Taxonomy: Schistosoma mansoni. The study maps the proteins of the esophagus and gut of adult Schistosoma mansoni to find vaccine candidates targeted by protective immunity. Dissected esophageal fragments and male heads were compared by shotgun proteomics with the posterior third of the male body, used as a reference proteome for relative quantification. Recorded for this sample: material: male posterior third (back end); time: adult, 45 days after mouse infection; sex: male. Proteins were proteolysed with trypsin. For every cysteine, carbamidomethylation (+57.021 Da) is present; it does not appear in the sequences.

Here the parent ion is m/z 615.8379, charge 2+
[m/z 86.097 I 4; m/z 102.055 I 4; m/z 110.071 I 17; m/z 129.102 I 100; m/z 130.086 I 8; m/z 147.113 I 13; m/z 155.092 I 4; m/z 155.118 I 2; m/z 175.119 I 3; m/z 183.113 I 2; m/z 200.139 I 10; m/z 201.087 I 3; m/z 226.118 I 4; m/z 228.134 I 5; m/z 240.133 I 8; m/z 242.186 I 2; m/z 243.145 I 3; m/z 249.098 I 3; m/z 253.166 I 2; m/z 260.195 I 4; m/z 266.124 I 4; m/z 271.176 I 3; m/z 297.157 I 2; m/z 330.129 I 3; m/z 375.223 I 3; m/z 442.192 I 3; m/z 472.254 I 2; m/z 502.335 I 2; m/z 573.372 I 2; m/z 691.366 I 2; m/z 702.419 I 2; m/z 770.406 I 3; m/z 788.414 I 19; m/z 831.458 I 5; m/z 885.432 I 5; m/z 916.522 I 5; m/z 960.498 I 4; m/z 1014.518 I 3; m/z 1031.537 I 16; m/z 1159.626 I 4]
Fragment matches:
ion	m/z
y1	147.113
y2	260.195
y4	502.335
y5	573.372
y6	702.419
y7	831.458
y8	960.498
y9	1031.537
y10	1159.626
b2	200.139
b3	271.176
y1-H2O	129.102
y1-NH3	130.086
y2-H2O	242.186
y9-NH3	1014.518
b2-NH3	183.113
b3-H2O	253.166
int(AEE)	330.129
imm(L/I)	86.097
imm(E)	102.055
Peptide: AKAEEEANKLK (very high, 99%)
PTMs: none; Formula: C52H91N15O19; Backbone bonds with an ion: 9 of 10; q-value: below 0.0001; Source protein: Putative p30 dbc protein (G4VSY1); Residues: 847-857; Observed mass: 1229.661 Da